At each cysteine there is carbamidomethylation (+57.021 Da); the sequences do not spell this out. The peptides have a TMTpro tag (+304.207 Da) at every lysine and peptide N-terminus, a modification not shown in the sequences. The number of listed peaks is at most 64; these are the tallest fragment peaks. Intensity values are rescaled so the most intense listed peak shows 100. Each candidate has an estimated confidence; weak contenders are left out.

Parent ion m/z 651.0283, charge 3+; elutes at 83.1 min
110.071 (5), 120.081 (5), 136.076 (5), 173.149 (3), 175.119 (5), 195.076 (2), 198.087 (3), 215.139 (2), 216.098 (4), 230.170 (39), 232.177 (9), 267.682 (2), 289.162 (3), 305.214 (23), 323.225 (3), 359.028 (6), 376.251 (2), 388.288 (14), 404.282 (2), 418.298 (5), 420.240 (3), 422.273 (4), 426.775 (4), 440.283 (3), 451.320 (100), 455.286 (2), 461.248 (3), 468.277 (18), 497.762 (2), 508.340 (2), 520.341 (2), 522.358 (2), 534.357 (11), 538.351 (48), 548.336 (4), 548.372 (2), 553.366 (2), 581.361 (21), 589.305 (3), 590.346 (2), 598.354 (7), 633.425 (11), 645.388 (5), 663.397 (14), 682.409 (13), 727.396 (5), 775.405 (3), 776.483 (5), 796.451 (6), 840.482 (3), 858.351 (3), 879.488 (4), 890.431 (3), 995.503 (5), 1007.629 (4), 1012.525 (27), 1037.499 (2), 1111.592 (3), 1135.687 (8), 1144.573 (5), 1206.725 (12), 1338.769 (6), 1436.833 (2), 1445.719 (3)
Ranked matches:
1. YITNTDVLEM[Oxidation]K 99%
Theoretical neutral mass: 1950.0629 Da
Protein match: Transmembrane emp24 domain-containing protein 5 (Tmed5, Q9CXE7)
Residues: 142-152
Protein's organism: Mus musculus
Fragment assignments: immonium Y = 136.076; internal TN-H2O = 198.087; internal IT = 215.139; internal TN = 216.098; intact tag = 305.214; a1 = 440.283; y1 = 451.320; b1 = 468.277; y2-CH4SO = 534.357; a2 = 553.366; b2 = 581.361; y2 = 598.354; y3-CH4SO = 663.397; b3 = 682.409; y3 = 727.396; y4-CH4SO = 776.483; b4 = 796.451; y4 = 840.482; b5-H2O = 879.488; b6-NH3 = 995.503; b6 = 1012.525; b7 = 1111.592

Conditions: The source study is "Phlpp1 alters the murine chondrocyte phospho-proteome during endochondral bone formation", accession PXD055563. Origin (species): Mus musculus. Experimental condition: material: chondrocytes; extract: total protein (unenriched); fraction: 04. The sample was digested using trypsin. Mass spectrometer: Orbitrap Fusion Lumos.